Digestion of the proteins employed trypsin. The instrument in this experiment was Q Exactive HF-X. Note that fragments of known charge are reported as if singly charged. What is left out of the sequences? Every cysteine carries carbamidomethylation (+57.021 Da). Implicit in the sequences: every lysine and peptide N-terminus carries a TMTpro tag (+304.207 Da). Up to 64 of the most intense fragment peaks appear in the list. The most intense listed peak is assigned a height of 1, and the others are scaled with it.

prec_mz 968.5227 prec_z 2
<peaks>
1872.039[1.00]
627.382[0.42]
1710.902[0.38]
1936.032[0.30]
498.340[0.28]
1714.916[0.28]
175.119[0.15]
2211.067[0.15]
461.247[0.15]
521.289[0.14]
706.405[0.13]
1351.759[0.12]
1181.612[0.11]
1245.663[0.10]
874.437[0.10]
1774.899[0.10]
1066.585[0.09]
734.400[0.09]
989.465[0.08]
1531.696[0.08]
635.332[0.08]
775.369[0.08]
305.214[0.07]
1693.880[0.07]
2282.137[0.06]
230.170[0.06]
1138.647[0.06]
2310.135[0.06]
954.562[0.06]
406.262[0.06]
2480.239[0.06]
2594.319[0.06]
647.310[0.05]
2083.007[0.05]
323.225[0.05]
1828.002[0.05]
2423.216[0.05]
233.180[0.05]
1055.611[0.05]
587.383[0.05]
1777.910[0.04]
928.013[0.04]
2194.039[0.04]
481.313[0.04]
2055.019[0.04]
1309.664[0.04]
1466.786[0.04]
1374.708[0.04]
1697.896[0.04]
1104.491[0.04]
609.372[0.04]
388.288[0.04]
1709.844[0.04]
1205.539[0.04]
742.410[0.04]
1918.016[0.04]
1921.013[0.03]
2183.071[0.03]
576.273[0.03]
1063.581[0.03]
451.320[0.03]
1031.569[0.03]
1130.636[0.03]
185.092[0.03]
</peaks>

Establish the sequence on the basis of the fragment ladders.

The precursor has m/z 968.5227 and charge 2+, which gives a neutral mass of 1935.031 Da.

Beginning at water plus a proton (19.018), read the y ions from the C-terminus:
y1 175.119: +156.101 = R
y ion 498.340: +323.221 = a gap that this step does not resolve
y ion 627.382: +129.042 = E
y ion 742.410: +115.028 = D
y ion 954.562: +212.152 = perhaps L/I + V (order unknown)
y ion 1055.611: +101.049 = T
Intact peptide (MH+) less the final y ion: 880.43 = a gap that this step does not resolve

b ladder (N-terminus first), start = proton (1.007):
b1 406.262: +405.255 = T with the terminal +304.21
b2 521.289: +115.027 = D
b3 635.332: +114.043 = N
b4 734.400: +99.068 = V
b ion 1309.664: +575.264 = a gap that this step does not resolve

Given the precursor mass, the b ion at 734.400 and the y ion at 1055.611 break bonds that are 147.03 apart: M(+15.99)

Reading, N- to C-terminus: TDNVM[Oxidation]T[gap 212.152]DE[gap 323.221]R (unresolved stretches are given as masses).

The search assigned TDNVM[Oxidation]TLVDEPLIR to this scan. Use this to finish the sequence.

Gap 212.152 -> LV (212.152)
Gap 323.221 -> PLI (323.221)
Calculated mass 1935.031 Da; observed 1935.031 Da.

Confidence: 0.99
Marked peaks: y1 at 175.119; y4 at 498.340; y5 at 627.382; y6 at 742.410; y8 at 954.562; y9 at 1055.611; b1 at 406.262; b2 at 521.289; b3 at 635.332; b4 at 734.400; b9 at 1309.664; y4-17 at 481.313; y5-18 at 609.372; y10-64 at 1138.647; y12-64 at 1351.759; y13-64 at 1466.786; b7-64 at 1031.569; b8-64 at 1130.636; b9-64 at 1245.663; b10-64 at 1374.708; a4 at 706.405; precursor at 1936.032; internal VM[Oxidation]TL at 461.247; tag ion at 305.214